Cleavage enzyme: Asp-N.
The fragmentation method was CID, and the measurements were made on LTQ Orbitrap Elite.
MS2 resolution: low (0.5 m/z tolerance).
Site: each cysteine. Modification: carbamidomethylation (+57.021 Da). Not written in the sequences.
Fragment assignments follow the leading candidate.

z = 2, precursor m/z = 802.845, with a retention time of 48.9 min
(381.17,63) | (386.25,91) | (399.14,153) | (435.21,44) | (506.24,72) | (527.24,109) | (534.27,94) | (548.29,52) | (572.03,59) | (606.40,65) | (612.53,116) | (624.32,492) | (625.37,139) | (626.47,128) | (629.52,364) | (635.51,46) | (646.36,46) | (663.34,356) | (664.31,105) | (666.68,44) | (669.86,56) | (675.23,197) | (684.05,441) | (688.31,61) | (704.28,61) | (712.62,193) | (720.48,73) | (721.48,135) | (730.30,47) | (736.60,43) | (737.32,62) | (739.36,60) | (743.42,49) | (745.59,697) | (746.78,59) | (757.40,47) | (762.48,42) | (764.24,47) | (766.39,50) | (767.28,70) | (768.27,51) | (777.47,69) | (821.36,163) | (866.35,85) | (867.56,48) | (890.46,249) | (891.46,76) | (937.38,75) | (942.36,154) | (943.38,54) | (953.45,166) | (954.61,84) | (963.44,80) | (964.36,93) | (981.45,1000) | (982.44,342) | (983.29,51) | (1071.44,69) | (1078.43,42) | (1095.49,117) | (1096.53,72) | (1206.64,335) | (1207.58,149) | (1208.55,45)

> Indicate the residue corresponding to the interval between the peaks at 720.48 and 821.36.
The residue matching the gap of 100.88 is threonine (T), residue mass 101.05.

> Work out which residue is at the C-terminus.
Y, tyrosine.

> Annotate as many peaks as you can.
y3 +CGY 399.14, y4 +K 527.24, y5 +P 624.32, y8 +GTC 942.36, y9 +E 1071.44, y12++ +RYV 745.59, b3 +DRY 435.21, b4 +V 534.27, b5 +E 663.34, b6 +G 720.48, b7 +T 821.36, b8 +C 981.45, b9 +P 1078.43, b10 +K 1206.64, b11++ +C 684.05, b12++ +G 712.62, y3-H2O 381.17, y6-NH3 767.28, b5-NH3 646.36, b8-H2O 963.44, b8-NH3 964.36, a4 506.24, a8 953.45, y5 isotope 625.37, b5 isotope 664.31, y8 isotope 943.38, b8 isotope 982.44, b10 isotope 1207.58

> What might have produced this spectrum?
DRYVEGTCPKCGY
How sure: 0.99
Runners-up: none close